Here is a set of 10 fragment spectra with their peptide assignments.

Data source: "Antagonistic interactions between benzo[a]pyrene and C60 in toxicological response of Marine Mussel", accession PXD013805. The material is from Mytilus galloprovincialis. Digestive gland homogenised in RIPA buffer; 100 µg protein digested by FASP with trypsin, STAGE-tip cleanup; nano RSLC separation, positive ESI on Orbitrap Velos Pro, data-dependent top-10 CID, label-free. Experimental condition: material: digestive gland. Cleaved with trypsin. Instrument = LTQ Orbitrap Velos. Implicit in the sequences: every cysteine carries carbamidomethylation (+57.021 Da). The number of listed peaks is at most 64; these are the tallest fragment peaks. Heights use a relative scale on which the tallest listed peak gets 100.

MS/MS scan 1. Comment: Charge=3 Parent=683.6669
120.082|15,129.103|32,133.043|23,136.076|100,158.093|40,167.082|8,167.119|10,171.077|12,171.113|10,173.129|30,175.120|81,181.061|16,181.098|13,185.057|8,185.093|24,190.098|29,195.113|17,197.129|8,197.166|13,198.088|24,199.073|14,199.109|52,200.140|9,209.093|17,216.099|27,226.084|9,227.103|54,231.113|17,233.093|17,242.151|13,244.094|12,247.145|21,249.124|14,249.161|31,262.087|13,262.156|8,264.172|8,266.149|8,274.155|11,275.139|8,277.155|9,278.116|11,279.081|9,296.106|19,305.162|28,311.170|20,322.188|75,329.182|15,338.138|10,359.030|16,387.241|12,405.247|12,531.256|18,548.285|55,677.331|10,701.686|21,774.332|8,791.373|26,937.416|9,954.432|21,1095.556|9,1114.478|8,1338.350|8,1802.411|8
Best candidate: KYIQSLTTCYNEPEFR
Probability correct: 0.99
Peak labels:
175.120	y1
322.188	y2
548.285	y4
677.331	y5
791.373	y6
954.432	y7
1114.478	y8
405.247	b3
1095.556	b9
158.093	y1-NH3
305.162	y2-NH3
531.256	y4-NH3
774.332	y6-NH3
937.416	y7-NH3
274.155	b2-H2O
275.139	b2-NH3
387.241	b3-H2O
264.172	a2
198.088	internal QS-H2O
199.109	internal EP-CO
209.093	internal EP-H2O
216.099	internal QS
226.084	internal NE-H2O
227.103	internal EP
242.151	internal IQ
244.094	internal NE
249.161	internal YI-CO
262.087	internal TC
277.155	internal YI
278.116	internal YN
329.182	internal IQS
120.082	imm(F)
133.043	imm(C(cam))
136.076	imm(Y)

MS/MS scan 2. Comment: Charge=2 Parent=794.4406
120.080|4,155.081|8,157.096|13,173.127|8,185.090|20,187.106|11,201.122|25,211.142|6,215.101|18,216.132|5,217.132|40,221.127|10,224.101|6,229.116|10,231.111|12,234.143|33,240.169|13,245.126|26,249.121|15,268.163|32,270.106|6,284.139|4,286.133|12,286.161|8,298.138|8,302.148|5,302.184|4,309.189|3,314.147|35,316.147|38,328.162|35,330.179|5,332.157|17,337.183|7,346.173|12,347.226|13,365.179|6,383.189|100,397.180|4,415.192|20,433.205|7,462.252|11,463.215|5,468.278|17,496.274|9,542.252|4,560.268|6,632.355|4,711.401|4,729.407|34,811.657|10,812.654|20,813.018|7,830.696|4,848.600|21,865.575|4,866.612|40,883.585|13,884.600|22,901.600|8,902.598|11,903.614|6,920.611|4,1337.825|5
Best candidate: SPFTVDVIPGIDLSK
Probability correct: 0.99
Peak labels:
234.143	y2
347.226	y3
462.252	y4
632.355	y6
729.407	y7
185.090	b2
332.157	b3
433.205	b4
216.132	y2-H2O
711.401	y7-H2O
314.147	b3-H2O
415.192	b4-H2O
157.096	a2
268.163	internal IPG
298.138	internal TVD-H2O
316.147	internal TVD
328.162	internal PFT-H2O
346.173	internal PFT
383.189	internal PGID
463.215	internal FTVD
496.274	internal PGIDL
560.268	internal PFTVD
120.080	imm(F)

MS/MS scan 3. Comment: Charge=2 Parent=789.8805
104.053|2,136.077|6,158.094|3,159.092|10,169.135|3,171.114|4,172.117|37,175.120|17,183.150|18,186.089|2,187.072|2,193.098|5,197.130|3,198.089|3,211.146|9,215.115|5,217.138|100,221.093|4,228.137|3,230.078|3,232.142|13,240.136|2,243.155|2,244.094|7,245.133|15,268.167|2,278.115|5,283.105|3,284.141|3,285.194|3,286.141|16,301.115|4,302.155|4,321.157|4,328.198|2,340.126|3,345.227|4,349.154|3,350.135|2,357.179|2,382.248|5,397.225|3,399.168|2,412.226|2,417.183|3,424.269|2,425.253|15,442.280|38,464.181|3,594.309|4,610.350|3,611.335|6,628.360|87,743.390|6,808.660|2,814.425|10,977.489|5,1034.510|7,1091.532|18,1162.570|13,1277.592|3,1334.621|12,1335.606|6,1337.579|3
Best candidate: MLGDAGGYADWPIGR
Probability correct: 0.99
Peak labels:
175.120	y1
232.142	y2
345.227	y3
442.280	y4
628.360	y5
743.390	y6
814.425	y7
977.489	y8
1034.510	y9
1091.532	y10
1162.570	y11
1277.592	y12
1334.621	y13
245.133	b2
302.155	b3
417.183	b4
158.094	y1-NH3
215.115	y2-NH3
328.198	y3-NH3
424.269	y4-H2O
425.253	y4-NH3
611.335	y5-NH3
284.141	b3-H2O
399.168	b4-H2O
217.138	a2
171.114	internal LG
183.150	internal PI-CO
186.089	internal AGG
187.072	internal DA
193.098	internal GY-CO
211.146	internal PI
221.093	internal GY
244.094	internal GDA
268.167	internal PIG
278.115	internal GGY
286.141	internal LGD
301.115	internal GDAG
349.154	internal AGGY
350.135	internal YAD
357.179	internal LGDA
397.225	internal WPI
104.053	imm(M)
136.077	imm(Y)
159.092	imm(W)

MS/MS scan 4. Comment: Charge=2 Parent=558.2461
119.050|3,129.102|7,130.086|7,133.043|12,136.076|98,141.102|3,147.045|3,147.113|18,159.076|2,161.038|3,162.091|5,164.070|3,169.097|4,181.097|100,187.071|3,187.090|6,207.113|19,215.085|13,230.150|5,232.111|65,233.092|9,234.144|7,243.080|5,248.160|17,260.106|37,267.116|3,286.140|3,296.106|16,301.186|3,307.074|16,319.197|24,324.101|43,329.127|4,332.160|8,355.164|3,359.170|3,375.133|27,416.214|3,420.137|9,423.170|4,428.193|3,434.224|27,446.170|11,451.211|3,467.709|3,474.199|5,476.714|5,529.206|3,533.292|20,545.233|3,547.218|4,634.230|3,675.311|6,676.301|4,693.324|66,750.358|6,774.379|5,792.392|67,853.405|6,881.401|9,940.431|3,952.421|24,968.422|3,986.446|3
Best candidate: YCVCVDATK
Probability correct: 0.99
Peak labels:
147.113	y1
248.160	y2
319.197	y3
434.224	y4
533.292	y5
693.324	y6
792.392	y7
952.421	y8
476.714	y8++
324.101	b2
423.170	b3
129.102	y1-H2O
130.086	y1-NH3
230.150	y2-H2O
301.186	y3-H2O
416.214	y4-H2O
675.311	y6-H2O
676.301	y6-NH3
774.379	y7-H2O
467.709	y8-H2O++
296.106	a2
159.076	internal DA-CO
187.071	internal DA
232.111	internal CV-CO
260.106	internal CV
286.140	internal VDA
375.133	internal CVD
420.137	internal CVC
446.170	internal CVDA
474.199	internal VCVD
133.043	imm(C(cam))
136.076	imm(Y)

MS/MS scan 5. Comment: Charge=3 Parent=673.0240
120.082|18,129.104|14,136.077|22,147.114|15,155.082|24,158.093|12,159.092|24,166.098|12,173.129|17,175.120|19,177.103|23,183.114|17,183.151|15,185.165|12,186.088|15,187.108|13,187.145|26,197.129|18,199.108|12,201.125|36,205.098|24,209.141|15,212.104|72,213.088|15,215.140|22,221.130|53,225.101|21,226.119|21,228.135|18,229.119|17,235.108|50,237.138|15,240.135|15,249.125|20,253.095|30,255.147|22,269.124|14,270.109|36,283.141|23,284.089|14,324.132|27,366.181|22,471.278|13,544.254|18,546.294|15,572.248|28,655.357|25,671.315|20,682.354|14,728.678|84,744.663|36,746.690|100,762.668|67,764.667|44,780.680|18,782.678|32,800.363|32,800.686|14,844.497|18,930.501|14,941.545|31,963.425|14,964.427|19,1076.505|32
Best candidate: TFADHVEYIPGGATLNAIK
Probability correct: 0.90
Peak labels:
147.114	y1
844.497	y9
941.545	y10
471.278	y10++
249.125	b2
572.248	b5
671.315	b6
800.363	b7
963.425	b8
1076.505	b9
129.104	y1-H2O
221.130	a2
544.254	a5
120.082	imm(F)
136.077	imm(Y)

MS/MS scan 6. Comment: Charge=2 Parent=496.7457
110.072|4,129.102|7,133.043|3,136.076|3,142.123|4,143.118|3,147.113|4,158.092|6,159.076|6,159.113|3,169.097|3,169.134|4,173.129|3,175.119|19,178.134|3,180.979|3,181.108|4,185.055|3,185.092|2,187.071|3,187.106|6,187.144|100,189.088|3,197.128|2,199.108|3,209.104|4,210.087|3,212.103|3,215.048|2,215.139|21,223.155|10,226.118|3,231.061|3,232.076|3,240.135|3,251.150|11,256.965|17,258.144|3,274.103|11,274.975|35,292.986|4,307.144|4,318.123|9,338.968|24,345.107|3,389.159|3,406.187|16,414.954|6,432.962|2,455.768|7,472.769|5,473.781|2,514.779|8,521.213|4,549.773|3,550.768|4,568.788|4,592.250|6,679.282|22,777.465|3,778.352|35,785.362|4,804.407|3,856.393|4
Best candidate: TIVSADACR
Probability correct: 0.99
Peak labels:
175.119	y1
406.187	y3
521.213	y4
592.250	y5
679.282	y6
778.352	y7
215.139	b2
158.092	y1-NH3
318.123	y2-NH3
389.159	y3-NH3
197.128	b2-H2O
187.144	a2
159.076	internal SA
159.113	internal VS-CO
169.097	internal VS-H2O
187.071	internal AD
187.106	internal VS
232.076	internal AC
240.135	internal VSA-H2O
258.144	internal VSA
274.103	internal SAD
133.043	imm(C(cam))

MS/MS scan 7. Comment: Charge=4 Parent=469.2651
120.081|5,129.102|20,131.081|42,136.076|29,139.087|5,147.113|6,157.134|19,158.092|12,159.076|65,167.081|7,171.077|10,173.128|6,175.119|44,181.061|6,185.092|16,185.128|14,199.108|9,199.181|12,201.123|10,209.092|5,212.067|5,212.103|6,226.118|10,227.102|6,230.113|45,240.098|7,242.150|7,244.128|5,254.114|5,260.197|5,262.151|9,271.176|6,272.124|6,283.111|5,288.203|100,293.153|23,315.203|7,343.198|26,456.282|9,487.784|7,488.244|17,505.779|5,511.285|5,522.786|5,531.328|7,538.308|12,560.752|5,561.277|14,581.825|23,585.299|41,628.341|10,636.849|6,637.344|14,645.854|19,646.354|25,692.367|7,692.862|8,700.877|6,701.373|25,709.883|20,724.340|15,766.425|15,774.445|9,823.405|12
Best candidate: SAALIQQSTTVKDKDIR
Probability correct: 0.99
Peak labels:
175.119	y1
288.203	y2
531.328	y4
646.354	y5
774.445	y6
487.784	y8++
538.308	y9++
581.825	y10++
645.854	y11++
709.883	y12++
766.425	y13++
511.285	y13+++
159.076	b2
230.113	b3
343.198	b4
456.282	b5
158.092	y1-NH3
271.176	y2-NH3
628.341	y5-H2O
636.849	y11-H2O++
637.344	y11-NH3++
700.877	y12-H2O++
701.373	y12-NH3++
212.103	b3-H2O
131.081	a2
315.203	a4
157.134	internal AL-CO
173.128	internal TV-CO
185.128	internal AL
201.123	internal TV
242.150	internal IQ
244.128	internal KD

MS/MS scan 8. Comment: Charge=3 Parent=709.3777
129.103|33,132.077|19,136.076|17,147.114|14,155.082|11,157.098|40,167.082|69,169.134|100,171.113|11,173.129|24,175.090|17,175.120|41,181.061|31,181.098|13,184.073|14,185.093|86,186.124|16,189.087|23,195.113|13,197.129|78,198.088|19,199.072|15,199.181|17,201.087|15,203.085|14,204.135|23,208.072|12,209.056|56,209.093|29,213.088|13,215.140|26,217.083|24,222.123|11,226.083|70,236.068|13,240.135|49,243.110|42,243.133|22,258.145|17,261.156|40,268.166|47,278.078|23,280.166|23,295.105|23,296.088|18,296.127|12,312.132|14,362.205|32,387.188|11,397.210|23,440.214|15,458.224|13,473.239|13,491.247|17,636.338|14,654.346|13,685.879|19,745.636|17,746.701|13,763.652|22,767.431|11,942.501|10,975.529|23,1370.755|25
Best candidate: NQSEPSIPVAEKELIETGGK
Probability correct: 0.90
Peak labels:
147.114	y1
204.135	y2
261.156	y3
362.205	y4
491.247	y5
1370.755	y13
685.879	y13++
942.501	y18++
243.110	b2
129.103	y1-H2O
186.124	y2-H2O
473.239	y5-H2O
226.083	b2-NH3
312.132	b3-H2O

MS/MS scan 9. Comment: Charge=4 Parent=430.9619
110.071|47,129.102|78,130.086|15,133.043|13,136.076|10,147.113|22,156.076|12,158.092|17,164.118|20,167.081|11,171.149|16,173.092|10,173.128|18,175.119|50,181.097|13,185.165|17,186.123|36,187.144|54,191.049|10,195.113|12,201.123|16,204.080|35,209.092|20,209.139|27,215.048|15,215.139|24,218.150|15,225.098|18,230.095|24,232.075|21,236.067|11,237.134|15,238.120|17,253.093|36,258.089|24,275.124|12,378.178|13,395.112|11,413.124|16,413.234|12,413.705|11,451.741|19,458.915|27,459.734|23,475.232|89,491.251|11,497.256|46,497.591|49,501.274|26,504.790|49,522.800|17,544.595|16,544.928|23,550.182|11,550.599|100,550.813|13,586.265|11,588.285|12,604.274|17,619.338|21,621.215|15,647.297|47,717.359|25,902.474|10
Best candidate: ACDHHVVGKLEPCAK
Probability correct: 0.99
Peak labels:
147.113	y1
218.150	y2
378.178	y3
475.232	y4
238.120	y4++
604.274	y5
717.359	y6
902.474	y8
451.741	y8++
501.274	y9++
550.813	y10++
619.338	y11++
458.915	y12+++
497.256	y13+++
550.599	y14+++
232.075	b2
621.215	b5
129.102	y1-H2O
130.086	y1-NH3
201.123	y2-NH3
586.265	y5-H2O
204.080	a2
186.123	internal GK
209.139	internal HV-CO
225.098	internal DH-CO
230.095	internal PC-CO
237.134	internal HV
253.093	internal DH
258.089	internal PC
275.124	internal HH
413.124	internal CDH
550.182	internal CDHH
110.071	imm(H)
133.043	imm(C(cam))
497.591	y13+++ isotope

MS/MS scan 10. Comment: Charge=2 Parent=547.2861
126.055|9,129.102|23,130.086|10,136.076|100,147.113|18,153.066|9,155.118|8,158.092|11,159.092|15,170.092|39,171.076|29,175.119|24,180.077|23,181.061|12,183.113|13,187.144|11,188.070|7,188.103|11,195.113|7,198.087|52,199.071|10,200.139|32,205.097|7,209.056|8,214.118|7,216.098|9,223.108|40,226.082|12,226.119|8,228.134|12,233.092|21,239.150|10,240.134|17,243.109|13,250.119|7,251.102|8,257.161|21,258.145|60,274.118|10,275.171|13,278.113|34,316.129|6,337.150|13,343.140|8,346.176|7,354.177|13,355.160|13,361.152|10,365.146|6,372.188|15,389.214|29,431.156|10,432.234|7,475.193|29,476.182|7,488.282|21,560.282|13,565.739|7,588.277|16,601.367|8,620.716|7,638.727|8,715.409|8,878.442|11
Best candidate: QSYNIVNQK
Probability correct: 0.99
Peak labels:
147.113	y1
275.171	y2
389.214	y3
488.282	y4
601.367	y5
715.409	y6
216.098	b2
129.102	y1-H2O
130.086	y1-NH3
257.161	y2-H2O
258.145	y2-NH3
372.188	y3-NH3
198.087	b2-H2O
199.071	b2-NH3
361.152	b3-H2O
475.193	b4-H2O
476.182	b4-NH3
588.277	b5-H2O
188.103	a2
200.139	internal NI-CO
214.118	internal VN
223.108	internal SY-CO
228.134	internal NI
233.092	internal SY-H2O
243.109	internal NQ
250.119	internal YN-CO
251.102	internal SY
278.113	internal YN
365.146	internal SYN
136.076	imm(Y)